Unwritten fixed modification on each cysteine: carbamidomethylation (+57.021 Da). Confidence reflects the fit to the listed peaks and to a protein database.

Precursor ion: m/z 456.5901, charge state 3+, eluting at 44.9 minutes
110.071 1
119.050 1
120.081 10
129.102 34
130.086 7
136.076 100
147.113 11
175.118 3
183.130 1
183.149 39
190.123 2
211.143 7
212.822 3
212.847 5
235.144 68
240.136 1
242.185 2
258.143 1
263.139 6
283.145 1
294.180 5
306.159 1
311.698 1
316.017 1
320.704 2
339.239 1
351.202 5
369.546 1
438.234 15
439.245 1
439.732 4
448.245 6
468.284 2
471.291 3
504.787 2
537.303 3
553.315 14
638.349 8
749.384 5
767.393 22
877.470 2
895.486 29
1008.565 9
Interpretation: YVPLKETVSGFK
Confidence in the match: near certain, 99%
Lower-ranked matches: none in contention
Modified residues: none
Chemical formula: C65H102N14O18
Calculated monoisotopic mass: 1366.7497 Da
Backbone bonds with an ion: 10 of 11
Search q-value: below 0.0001
Measured neutral mass: 1366.748 Da
Order taken from the database: Y1-V2
Ion assignments: 136.076 is Y immonium, 235.144 is a2, 183.149 is internal-PL-CO, 129.102 is y1-H2O, 895.486 is y8, 767.393 is y7, 438.234 is y4, 553.315 is y10++, 147.113 is y1, 120.081 is F immonium, 1008.565 is y9, 638.349 is y6, 211.143 is internal-PL, 130.086 is y1-NH3, 448.245 is y8++, 263.139 is b2, 749.384 is y7-H2O, 351.202 is y3, 294.180 is y2, 439.732 is y8-NH3++, 537.303 is y5, 877.470 is y8-H2O, 468.284 is internal-PLKE, 242.185 is internal-LK, 504.787 is y9++, 240.136 is internal-KE-H2O, 439.245 is y8-H2O++, 339.239 is internal-PLK, 258.143 is internal-KE

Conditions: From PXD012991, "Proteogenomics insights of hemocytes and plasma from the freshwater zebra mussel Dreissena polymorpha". The sample derives from Dreissena polymorpha. The sample was digested using trypsin. MS/MS acquired on Q Exactive.